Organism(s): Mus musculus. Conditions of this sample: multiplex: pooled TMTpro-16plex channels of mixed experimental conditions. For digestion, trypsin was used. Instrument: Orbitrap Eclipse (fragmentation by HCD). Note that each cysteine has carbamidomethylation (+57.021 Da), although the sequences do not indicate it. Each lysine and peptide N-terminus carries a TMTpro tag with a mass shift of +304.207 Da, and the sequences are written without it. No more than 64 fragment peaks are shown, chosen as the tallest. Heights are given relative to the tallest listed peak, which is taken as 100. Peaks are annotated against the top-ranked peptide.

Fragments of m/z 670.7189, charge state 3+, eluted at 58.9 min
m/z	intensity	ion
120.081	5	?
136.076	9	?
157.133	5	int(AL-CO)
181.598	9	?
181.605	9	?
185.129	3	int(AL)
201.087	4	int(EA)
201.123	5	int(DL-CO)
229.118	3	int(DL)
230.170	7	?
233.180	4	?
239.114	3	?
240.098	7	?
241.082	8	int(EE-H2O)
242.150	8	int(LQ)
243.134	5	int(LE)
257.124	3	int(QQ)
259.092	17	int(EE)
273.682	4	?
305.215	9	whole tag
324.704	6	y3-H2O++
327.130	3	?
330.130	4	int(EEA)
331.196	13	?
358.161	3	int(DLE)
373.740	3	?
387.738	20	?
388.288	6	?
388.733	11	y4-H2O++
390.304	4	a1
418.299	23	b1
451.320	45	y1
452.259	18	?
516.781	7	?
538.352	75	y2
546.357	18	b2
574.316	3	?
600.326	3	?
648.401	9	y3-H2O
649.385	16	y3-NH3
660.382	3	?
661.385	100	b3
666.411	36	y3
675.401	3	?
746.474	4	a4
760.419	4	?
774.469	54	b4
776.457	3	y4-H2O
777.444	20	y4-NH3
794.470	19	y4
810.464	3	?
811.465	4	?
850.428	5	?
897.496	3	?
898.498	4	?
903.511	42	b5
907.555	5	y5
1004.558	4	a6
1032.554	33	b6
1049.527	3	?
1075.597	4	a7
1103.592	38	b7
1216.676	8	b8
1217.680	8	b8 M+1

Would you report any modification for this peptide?
No reportable modification.

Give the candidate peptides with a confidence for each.
LQDLEEALQQSK (0.99)

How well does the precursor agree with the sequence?
m/z calculated: 670.7169. Resulting error: +2.9 ppm.